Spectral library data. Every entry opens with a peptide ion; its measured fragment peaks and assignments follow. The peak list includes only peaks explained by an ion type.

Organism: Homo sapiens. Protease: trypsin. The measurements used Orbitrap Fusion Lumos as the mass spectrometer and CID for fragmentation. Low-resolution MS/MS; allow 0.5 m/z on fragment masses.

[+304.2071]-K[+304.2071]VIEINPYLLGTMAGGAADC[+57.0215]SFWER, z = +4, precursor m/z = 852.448
490.26(32%) y3
637.31(22%) y4
653.41(17%) b6²⁺
724.33(26%) y5
780.09(100%) y14²⁺
839.94(33%) b9²⁺
884.35(25%) y6
896.52(56%) b10²⁺
999.42(59%) y7
1000.43(30%) y7 isotope
1070.46(46%) y8
1071.42(33%) y8 isotope
1255.53(29%) y11
1256.53(23%) y11 isotope
ID confidence: 99%

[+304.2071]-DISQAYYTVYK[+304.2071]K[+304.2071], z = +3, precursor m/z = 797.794
410.22(23%) b5²⁺
420.37(26%) b1
442.33(19%) y2²⁺
451.34(56%) y1
523.89(43%) y3²⁺
533.33(16%) b2
573.37(24%) b7²⁺ or y4²⁺
623.94(43%) b8²⁺ or y5²⁺
705.44(24%) y6²⁺
819.52(19%) b5
822.38(18%) y8²⁺
883.71(32%) y2
970.94(100%) b11²⁺
982.56(53%) b6
986.60(47%) y11²⁺
1046.69(70%) y3
1047.58(16%) y3 isotope
1145.73(37%) y4
1246.62(36%) b8
1246.97(22%) y5
ID confidence: 99%

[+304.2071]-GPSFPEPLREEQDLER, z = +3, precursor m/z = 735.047
417.30(67%) y3
418.37(27%) y3 isotope
642.89(100%) y10²⁺
660.31(21%) y5
693.48(34%) b4
772.88(22%) b11²⁺
893.99(92%) b13²⁺
919.53(72%) b6
920.46(42%) b6 isotope
921.92(21%) y15²⁺
950.40(18%) b14²⁺
1015.03(39%) b15²⁺
ID confidence: 99%